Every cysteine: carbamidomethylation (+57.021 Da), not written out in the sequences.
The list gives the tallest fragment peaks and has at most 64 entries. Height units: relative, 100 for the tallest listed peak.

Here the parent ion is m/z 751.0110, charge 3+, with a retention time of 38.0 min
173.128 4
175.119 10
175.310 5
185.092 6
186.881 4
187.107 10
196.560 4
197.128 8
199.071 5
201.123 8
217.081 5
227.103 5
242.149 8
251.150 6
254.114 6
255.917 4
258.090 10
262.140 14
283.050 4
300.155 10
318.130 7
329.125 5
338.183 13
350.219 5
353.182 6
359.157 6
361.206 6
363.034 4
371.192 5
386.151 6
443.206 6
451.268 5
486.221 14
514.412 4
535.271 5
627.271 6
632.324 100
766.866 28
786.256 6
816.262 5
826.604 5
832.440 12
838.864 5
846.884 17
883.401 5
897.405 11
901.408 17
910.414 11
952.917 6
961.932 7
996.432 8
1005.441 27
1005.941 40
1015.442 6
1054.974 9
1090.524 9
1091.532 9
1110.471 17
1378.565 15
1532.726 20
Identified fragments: 262.140 [y(2)] | 361.206 [y(3)] | 535.271 [y(5)] | 632.324 [y(6)] | 832.440 [y(8)] | 1090.524 [y(10)] | 1532.726 [y(14)] | 766.866 [y(14)++] | 846.884 [y(15)++] | 897.405 [y(16)++] | 961.932 [y(17)++] | 1005.441 [y(18)++] | 1054.974 [y(19)++] | 242.149 [b(3)] | 952.917 [y(17)-H2O++] | 996.432 [y(18)-H2O++] | 173.128 [int SI-CO] | 185.092 [int PS] | 187.107 [int VS] | 199.071 [int SE-H2O] | 201.123 [int SI] | 217.081 [int SE] | 258.090 [int CP] | 318.130 [int SET] | 371.192 [int PSSV] | 443.206 [int PCGK] | 486.221 [int PSSVD] | 1005.941 [y(18)++ iso1] | 1091.532 [y(10) iso1]
Call: AAVSETCPCGKEESIPSSVDK
Confidence in the match: high, 99%
Other contenders: none close
Modified residues: only the fixed ones
Elemental formula: C91H151N25O37S2
Precursor error: -1.4 ppm
Share of listed intensity explained: 66%
Bond coverage: 12 of 20
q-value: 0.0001
Protein: inorganic diphosphatase (PPA1, A0A671XX14)
Species: Sparus aurata
Neutral mass: 2250.011 Da

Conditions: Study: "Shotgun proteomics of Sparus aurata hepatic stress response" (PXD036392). organism=Sparus aurata. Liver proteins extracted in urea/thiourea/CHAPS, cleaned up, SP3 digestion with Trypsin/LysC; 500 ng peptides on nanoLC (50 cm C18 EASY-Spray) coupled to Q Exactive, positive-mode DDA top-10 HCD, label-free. The sample: material: liver; trial: overcrowding; time: 54 days. The digesting enzyme was trypsin. The data come from Q Exactive.